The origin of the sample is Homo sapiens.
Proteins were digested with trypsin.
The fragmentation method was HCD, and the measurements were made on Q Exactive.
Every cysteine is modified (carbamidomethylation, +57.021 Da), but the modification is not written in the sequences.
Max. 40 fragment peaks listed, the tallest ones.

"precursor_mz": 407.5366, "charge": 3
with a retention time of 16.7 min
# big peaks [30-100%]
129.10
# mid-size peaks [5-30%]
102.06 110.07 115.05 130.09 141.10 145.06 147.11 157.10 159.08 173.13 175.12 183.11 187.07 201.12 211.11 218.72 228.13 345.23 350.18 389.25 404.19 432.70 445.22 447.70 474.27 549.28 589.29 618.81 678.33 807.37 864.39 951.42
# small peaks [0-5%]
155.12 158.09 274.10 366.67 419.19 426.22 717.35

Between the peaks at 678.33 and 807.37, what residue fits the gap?
Here the gap is 129.04, a match for glutamate (E) with its residue mass of 129.04.

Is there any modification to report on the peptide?
Affirmative: a diglycine remnant of ubiquitin on K9.

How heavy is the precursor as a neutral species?
The value is 1219.588 Da, the product of (m/z − 1.00728) and 3.

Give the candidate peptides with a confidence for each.
GVLSGEECK(+114.04)K
Posterior probability: 0.99
Not ruled out: none

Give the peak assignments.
[(102.06, "imm. E"), (129.10, "a2"), (130.09, "y1-NH3"), (145.06, "int. SG"), (147.11, "y1"), (157.10, "b2"), (159.08, "int. GE-CO"), (173.13, "int. LS-CO"), (183.11, "int. LS-H2O"), (187.07, "int. GE"), (201.12, "int. LS"), (274.10, "int. SGE"), (389.25, "y2"), (404.19, "y5++"), (432.70, "y6++"), (549.28, "y3"), (678.33, "y4"), (807.37, "y5"), (864.39, "y6"), (951.42, "y7")]